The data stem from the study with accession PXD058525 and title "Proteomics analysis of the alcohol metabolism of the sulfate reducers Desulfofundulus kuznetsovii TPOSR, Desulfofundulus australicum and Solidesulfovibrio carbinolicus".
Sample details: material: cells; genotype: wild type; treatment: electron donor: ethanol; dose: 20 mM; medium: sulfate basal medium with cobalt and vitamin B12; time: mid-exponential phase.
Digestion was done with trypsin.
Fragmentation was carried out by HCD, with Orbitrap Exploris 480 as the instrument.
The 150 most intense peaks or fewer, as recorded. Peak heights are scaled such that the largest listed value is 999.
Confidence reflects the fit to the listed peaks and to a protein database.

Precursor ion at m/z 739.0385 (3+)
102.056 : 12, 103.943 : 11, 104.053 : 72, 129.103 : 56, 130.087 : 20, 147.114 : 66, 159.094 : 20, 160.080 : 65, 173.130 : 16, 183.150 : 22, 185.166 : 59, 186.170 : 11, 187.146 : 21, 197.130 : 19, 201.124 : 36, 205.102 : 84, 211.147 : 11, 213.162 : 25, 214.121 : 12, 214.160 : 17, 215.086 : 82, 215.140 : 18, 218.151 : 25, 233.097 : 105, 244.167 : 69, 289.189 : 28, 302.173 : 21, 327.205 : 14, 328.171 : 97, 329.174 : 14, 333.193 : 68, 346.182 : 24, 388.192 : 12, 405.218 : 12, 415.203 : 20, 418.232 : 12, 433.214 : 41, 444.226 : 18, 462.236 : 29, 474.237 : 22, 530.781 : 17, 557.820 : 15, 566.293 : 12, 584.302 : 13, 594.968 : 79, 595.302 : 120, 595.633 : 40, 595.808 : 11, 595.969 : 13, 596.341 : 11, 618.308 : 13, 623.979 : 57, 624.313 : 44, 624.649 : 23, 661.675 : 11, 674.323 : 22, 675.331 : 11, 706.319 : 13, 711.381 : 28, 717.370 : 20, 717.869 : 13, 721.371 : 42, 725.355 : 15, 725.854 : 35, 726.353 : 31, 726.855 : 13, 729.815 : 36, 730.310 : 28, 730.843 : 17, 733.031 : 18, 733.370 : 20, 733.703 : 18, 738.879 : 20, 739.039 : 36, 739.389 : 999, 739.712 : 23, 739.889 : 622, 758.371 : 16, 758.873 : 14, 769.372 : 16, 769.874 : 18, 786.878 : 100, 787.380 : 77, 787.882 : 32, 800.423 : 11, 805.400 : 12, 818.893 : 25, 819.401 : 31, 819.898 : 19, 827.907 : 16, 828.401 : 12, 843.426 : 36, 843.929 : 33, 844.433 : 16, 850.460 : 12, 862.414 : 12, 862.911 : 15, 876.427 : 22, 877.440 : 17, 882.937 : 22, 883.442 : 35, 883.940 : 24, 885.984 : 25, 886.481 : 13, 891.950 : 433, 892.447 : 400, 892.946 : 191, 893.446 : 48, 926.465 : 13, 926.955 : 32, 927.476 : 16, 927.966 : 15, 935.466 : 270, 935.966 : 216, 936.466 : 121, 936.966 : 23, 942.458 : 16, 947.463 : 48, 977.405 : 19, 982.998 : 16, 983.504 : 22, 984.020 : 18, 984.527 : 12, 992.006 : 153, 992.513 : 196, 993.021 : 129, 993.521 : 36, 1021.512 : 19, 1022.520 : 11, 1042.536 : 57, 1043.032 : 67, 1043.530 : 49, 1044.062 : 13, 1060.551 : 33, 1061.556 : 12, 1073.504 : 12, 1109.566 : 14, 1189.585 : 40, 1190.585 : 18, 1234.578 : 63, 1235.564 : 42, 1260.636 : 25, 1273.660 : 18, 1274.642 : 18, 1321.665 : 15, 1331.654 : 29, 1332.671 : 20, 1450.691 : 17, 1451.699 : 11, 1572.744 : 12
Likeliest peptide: MTLSPIGGQKERENPDEWK
Conf.: 99%
Molecular formula: C95H151N27O32S
Monoisotopic mass: 2214.0739 Da
Precursor error: +8.9 ppm
Share of listed intensity explained: 54%
Bond coverage: 12 of 18
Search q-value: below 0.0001
Observed mass: 2214.094 Da
Residues whose order the peaks leave open: G8-E11, R12-N14, P15-D16
Fragment annotation: y15^2 891.950, y15^2 M+1 892.447, y16^2 935.466, y16^2 M+1 935.966, y17^2 M+1 992.513, y15^2 M+2 892.946, y17^2 992.006, y17^2 M+2 993.021, y16^2 M+2 936.466, b2 233.097, y13^2 786.878, b3-H2O 328.171, a2 205.102, b2-H2O 215.086, y13^2 M+1 787.380, Imm-M 104.053, y2 333.193, y18^2 M+1 1043.032, y1 147.114, y18^2 1042.536, y16^3 623.979, y1-H2O 129.103, y18^2 M+2 1043.530, y15^2 M+3 893.446, y16^3 M+1 624.313, b4 433.214, y14^2 843.426, y17^2 M+3 993.521, precursor^3 739.039, internal-LS 201.124, y15-NH3^2 883.442, y14^2 M+1 843.929, y13^2 M+2 787.882, y16-NH3^2 926.955, y3 462.236, y15-NH3^2 M+1 883.940, b3 346.182, y16^2 M+3 936.966, y16^3 M+2 624.649, y5 674.323, y15-H2O^2 882.937, internal-PI-CO 183.150, y17-NH3^2 983.504, internal-TLS 302.173, internal-TL-CO 187.146, y1-NH3 130.087, precursor-H2O^3 M+1 733.370, Imm-W 159.094, b4-H2O 415.203, internal-TL-H2O 197.130, precursor-H2O^3 M+2 733.703, y3-H2O 444.226, internal-TL 215.140, precursor-H2O^3 733.031, y14^2 M+2 844.433, y17-H2O^2 982.998, internal-LS-CO 173.130, y12^2 758.371, y12^2 M+1 758.873, b3-H2O M+1 329.174, y16-H2O^2 926.465, Imm-E 102.056, y13 1572.744, a4 405.218, y8 1073.504, y17^3 661.675, internal-PI 211.147, y5 M+1 675.331